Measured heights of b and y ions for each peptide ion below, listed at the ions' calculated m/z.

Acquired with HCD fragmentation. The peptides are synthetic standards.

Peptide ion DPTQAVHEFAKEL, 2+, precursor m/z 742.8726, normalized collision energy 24
132.102  0.030 = y1+
213.087  0.040 = b2+
261.145  0.050 = y2+
314.135  0.050 = b3+
389.239  0.180 = y3+
442.193  0.070 = b4+
460.277  0.080 = y4+
513.230  0.140 = b5+
548.757  0.020 = b10++
586.309  0.040 = y10++
607.345  0.060 = y5+
612.299  0.120 = b6+
612.804  0.220 = b11++
636.833  0.150 = y11++
677.325  1.000 = b12++
685.359  0.950 = y12++
736.388  0.080 = y6+
749.358  0.080 = b7+
873.446  0.130 = y7+
878.400  0.090 = b8+
972.515  0.070 = y8+
1025.469  0.090 = b9+
1043.552  0.080 = y9+
1096.506  0.270 = b10+
1171.611  0.030 = y10+
1224.601  0.060 = b11+
1272.658  0.020 = y11+

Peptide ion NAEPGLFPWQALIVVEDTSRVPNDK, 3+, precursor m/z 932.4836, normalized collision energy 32
147.113  0.097 = y1+
186.087  1.000 = b2+
315.130  0.903 = b3+
473.235  0.419 = y4+
572.304  0.065 = y5+
582.288  0.075 = b6+
630.315  0.075 = y11++
729.357  0.054 = b7+
815.437  0.065 = y7+
826.409  0.097 = b8+
828.452  0.365 = y15++
892.481  0.075 = y16++
916.485  0.290 = y8+
1031.512  0.172 = y9+
1034.047  0.709 = y18++
1107.581  0.258 = y19++
1160.554  0.237 = y10+
1164.123  0.054 = y20++
1192.634  0.086 = y21++
1241.160  0.570 = y22++
1259.623  0.247 = y11+
1358.691  0.344 = y12+
1471.775  0.226 = y13+
1584.859  0.129 = y14+
1655.896  0.118 = y15+
1783.955  0.075 = y16+

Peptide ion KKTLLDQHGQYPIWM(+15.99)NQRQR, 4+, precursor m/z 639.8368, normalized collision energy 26
129.102  0.800 = b2++
175.119  0.100 = y1+
257.197  0.200 = b2+
482.782  0.200 = b8++
575.322  0.200 = b10++
577.283  0.200 = y13+++
619.322  0.100 = b15+++
619.969  0.400 = y14+++
622.819  0.400 = y9++
656.854  0.200 = b11++
658.311  0.100 = y15+++
696.006  0.100 = y16+++
699.440  0.400 = b6+
704.351  0.200 = y10++
733.701  0.100 = y17+++
767.383  1.000 = y18+++
768.380  0.300 = y11++
796.891  0.500 = y12++
810.082  0.500 = y19+++
865.421  0.100 = y13++

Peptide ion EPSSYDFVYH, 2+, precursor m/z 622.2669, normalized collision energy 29
156.077  0.740 = y1+
319.140  0.970 = y2+
418.208  0.330 = y3+
422.187  0.080 = y6++
557.746  0.130 = y9++
565.277  0.380 = y4+
680.304  1.000 = y5+
843.367  0.600 = y6+
930.399  0.300 = y7+
1017.431  0.440 = y8+

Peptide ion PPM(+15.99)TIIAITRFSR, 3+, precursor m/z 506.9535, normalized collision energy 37
175.119  0.309 = y1+
195.113  0.074 = b2+
262.151  0.015 = y2+
409.219  0.074 = y3+
425.748  0.118 = y7++
482.290  0.309 = y8++
538.832  0.544 = y9++
589.356  1.000 = y10++
662.874  0.221 = y11++
666.368  0.074 = y5+
711.400  0.132 = y12++
779.452  0.029 = y6+
850.489  0.088 = y7+
963.573  0.074 = y8+

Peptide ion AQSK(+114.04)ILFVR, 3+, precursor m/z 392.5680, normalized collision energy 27
175.119  0.170 = y1+
200.103  0.230 = b2+
211.132  0.020 = y3++
265.140  0.020 = b4++
267.674  0.040 = y4++
274.187  0.180 = y2+
287.135  0.030 = b3+
421.256  1.000 = y3+
445.285  0.010 = y6++
488.801  0.050 = y7++
529.273  0.070 = b4+
534.340  0.730 = y4+
642.357  0.140 = b5+
647.424  0.300 = y5+

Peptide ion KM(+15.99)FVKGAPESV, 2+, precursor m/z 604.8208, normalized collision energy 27
118.086  0.090 = y1+
205.118  0.460 = y2+
276.138  0.180 = b2+
334.161  0.030 = y3+
389.718  0.020 = b7++
423.206  0.060 = b3+
431.214  1.000 = y4+
438.244  0.100 = b8++
502.251  0.050 = y5+
502.765  0.680 = b9++
522.274  0.230 = b4+
540.773  0.050 = y10++
546.281  0.670 = b10++
559.272  0.080 = y6+
687.367  0.250 = y7+
707.391  0.050 = b6+
778.428  0.700 = b7+
786.436  0.160 = y8+
875.481  0.030 = b8+
933.504  0.600 = y9+
1004.523  0.230 = b9+
1080.539  0.540 = y10+
1091.555  0.060 = b10+

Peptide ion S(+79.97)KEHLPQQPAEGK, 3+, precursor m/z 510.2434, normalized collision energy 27
147.113  0.040 = y1+
204.134  0.230 = y2+
251.137  0.190 = y5++
281.605  0.020 = b4++
315.166  0.040 = y6++
333.177  0.040 = y3+
338.147  0.040 = b5++
379.196  0.030 = y7++
404.214  0.050 = y4+
427.722  0.870 = y8++
450.702  0.020 = b7++
484.264  0.120 = y9++
501.267  1.000 = y5+
514.732  0.040 = b8++
552.793  0.020 = y10++
562.202  0.150 = b4+
598.777  0.010 = b10++
617.315  0.060 = y11++
629.325  0.160 = y6+
663.298  0.020 = b11++
675.286  0.080 = b5+
681.362  0.010 = y12++
757.384  0.060 = y7+
854.437  0.240 = y8+
900.398  0.020 = b7+
967.521  0.020 = y9+
1028.456  0.020 = b8+